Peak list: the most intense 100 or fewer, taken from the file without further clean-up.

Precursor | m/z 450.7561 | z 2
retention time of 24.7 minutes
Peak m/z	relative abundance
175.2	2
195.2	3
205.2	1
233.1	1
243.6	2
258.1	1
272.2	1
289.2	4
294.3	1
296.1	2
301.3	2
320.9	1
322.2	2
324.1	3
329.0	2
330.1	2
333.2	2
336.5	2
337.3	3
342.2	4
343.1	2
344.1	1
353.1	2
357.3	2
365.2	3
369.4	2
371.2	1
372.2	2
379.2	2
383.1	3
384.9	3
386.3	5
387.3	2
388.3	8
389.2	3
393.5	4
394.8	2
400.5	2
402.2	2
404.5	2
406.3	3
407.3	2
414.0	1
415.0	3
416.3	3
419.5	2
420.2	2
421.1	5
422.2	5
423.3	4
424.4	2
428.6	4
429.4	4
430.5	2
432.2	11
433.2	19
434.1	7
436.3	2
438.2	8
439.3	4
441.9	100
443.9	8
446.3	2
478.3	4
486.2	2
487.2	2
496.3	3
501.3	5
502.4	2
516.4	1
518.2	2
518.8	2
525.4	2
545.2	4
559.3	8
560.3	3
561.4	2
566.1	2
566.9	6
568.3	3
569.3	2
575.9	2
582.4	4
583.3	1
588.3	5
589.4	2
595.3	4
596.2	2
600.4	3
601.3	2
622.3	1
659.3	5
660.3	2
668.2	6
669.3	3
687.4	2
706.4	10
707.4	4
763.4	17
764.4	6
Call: HGFLLGTR
Confidence in the match: 0.98
Mods: none; Calculated mass: 899.4977 Da; Precursor error: -0.1 ppm; Bonds covered: 5 of 7; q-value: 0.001; From protein: Photosystem II stability/assembly factor (CHLRE_06g273700v5, A0A2K3DNI1); Position in protein: 104-111; Measured neutral mass: 899.498 Da; Residues whose order the peaks leave open: G6-T7
Annotated peaks: y1 175.2; b2 195.2; b3-18 324.1; y3 333.2; b3 342.2; p-18(2+) 441.9; y5 559.3; y5 13C 560.3; b5 568.3; y6 706.4; y6 13C 707.4; y7 763.4; y7 13C 764.4

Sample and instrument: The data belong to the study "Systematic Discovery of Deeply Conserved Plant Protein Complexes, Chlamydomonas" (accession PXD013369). Taxon: Chlamydomonas reinhardtii. Recorded for this sample: run type: fraction series; material: whole cells; fraction: 50. Enzyme: trypsin. Ions fragmented via CID. The fragment scans are low resolution (about ±0.5 m/z).